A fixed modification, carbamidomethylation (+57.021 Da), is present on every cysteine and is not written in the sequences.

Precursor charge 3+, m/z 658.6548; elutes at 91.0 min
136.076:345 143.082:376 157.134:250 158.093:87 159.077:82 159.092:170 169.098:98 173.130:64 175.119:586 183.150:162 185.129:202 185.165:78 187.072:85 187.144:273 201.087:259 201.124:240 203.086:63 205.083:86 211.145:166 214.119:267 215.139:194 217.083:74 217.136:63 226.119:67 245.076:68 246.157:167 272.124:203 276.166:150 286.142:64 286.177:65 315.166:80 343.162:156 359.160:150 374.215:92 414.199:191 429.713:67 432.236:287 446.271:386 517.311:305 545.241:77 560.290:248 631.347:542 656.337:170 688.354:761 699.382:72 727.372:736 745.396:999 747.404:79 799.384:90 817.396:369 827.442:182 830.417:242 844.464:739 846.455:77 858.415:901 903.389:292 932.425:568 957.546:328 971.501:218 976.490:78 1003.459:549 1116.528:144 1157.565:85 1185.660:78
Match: EREGLAAMLADEGAQWAR
Chance of being right: 99%
PTMs: none | Chemical formula: C83H132N26O28S | Error: +0.0 ppm | Intensity explained: 47% | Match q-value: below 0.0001 | Observed mass: 1972.943 Da
Fragment annotation: 157.134 -> LA-CO internal | 158.093 -> y1-NH3 | 159.077 -> EG-CO internal | 159.092 -> Imm-W | 175.119 -> y1 | 185.129 -> LA internal | 187.072 -> EG internal | 203.086 -> AM internal | 217.083 -> DE-CO internal | 245.076 -> DE internal | 246.157 -> y2 | 429.713 -> b8++ | 432.236 -> y3 | 560.290 -> y4 | 656.337 -> b6 | 688.354 -> y6 | 699.382 -> a7 | 727.372 -> b7 | 799.384 -> y7-H2O | 817.396 -> y7 | 830.417 -> a8 | 858.415 -> b8 | 932.425 -> y8 | 971.501 -> b9 | 1003.459 -> y9 | 1157.565 -> b11
Probably co-isolated: AAAEAMGSVDILVNNAGITR/3 at m/z 658.34, with 143.082 -> b2 | 214.119 -> b3 | 276.166 -> y2 | 343.162 -> b4 | 414.199 -> b5 | 446.271 -> y4 | 517.311 -> y5 | 545.241 -> b6 | 745.396 -> y7 | 844.464 -> y8 | 903.389 -> b10 | 957.546 -> y9 | 1185.660 -> y11

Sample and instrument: The biological material was derived from Paracoccus denitrificans PD1222. Conditions of this sample: strain: PD1222; material: cells; time: mid-exponential phase; extract: SDS lysate, tryptic peptides (SP3). Cleaved with trypsin. Instrument | Q Exactive.